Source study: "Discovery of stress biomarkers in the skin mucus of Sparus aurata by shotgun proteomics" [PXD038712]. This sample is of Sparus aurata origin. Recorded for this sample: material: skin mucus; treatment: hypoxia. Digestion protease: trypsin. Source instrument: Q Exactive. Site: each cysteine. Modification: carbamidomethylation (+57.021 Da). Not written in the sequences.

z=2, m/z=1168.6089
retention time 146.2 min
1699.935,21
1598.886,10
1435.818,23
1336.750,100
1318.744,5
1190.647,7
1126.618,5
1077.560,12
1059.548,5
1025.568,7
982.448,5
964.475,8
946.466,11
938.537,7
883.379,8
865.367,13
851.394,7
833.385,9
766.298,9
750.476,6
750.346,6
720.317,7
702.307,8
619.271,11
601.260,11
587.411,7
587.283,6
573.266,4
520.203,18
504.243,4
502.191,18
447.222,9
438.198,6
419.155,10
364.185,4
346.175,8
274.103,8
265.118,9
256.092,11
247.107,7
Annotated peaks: [(587.411, "y5"), (750.476, "y6"), (938.537, "y8"), (1025.568, "y9"), (1126.618, "y10"), (1336.750, "y12"), (1435.818, "y13"), (1598.886, "y14"), (1699.935, "y15"), (274.103, "b3"), (1318.744, "y12-H2O"), (256.092, "b3-H2O"), (419.155, "b4-H2O"), (520.203, "b5-H2O"), (619.271, "b6-H2O"), (720.317, "b7-H2O"), (883.379, "b8-H2O"), (982.448, "b9-H2O"), (247.107, "internal TY-H2O"), (265.118, "internal TY"), (346.175, "internal YTV-H2O"), (364.185, "internal YTV"), (587.283, "internal PLTSGM")]
Interpretation: DGTYTVTYVPLTSGMYTLLLK - very strong, 99%
Mods: none
Molecular formula: C108H170N22O33S
Theoretical neutral mass: 2335.2021 Da
Error: +0.5 ppm
Intensity explained: 67%
Backbone bonds with an ion: 10 of 20
Protein: Filamin B (FLNB, A0A671XMJ7)
Neutral mass: 2335.203 Da
Order not fixed by the main ion series: D1-T3, Y4-V6, P10-L11, G14-M15, T17-K21